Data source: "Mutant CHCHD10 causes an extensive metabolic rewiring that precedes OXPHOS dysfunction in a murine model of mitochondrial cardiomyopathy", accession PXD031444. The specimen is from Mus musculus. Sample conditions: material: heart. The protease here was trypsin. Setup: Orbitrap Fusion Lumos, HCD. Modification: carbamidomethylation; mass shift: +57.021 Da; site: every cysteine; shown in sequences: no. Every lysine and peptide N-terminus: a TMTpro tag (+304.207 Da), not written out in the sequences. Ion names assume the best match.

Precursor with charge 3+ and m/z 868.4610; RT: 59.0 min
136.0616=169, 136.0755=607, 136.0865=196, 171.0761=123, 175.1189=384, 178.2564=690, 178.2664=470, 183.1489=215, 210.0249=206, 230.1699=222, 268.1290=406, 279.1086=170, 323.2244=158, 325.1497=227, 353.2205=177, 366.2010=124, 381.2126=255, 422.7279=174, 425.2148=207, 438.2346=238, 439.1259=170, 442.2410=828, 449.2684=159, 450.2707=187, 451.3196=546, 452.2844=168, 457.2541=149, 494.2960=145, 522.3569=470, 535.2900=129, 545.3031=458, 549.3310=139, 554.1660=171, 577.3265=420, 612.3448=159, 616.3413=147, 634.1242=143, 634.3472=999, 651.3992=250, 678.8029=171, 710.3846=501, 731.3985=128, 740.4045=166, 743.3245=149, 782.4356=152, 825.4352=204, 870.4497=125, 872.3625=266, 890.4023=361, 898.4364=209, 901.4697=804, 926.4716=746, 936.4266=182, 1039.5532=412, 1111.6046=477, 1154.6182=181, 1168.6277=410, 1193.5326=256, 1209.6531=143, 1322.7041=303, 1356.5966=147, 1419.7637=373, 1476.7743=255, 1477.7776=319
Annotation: y1 175.1189, int GPP[Oxidation] 268.1290, int GPP[Oxidation]G 325.1497, int P[Oxidation]GPI 381.2126, y4-NH3 425.2148, int P[Oxidation]GPIG 438.2346, y4 442.2410, b2 449.2684, int PP[Oxidation]GPIG 535.2900, a3 549.3310, b3 577.3265, y6 612.3448, b4-H2O 616.3413, b4 634.3472, b5 731.3985, y7 740.4045, b7 901.4697, y9 926.4716, y10 1039.5532, b9 1111.6046, b10 1168.6277, y12 1209.6531, y13 1322.7041
Proposed peptide: GSQGPP[Oxidation]GPIGP[Oxidation]P[Oxidation]GLIGEQGIP[Oxidation]GPR, probability 65% / GSQGPP[Oxidation]GP[Oxidation]IGPP[Oxidation]GLIGEQGIP[Oxidation]GPR, probability 5%
Same sequence; the site is what is uncertain.
Observed mass: 2602.361 Da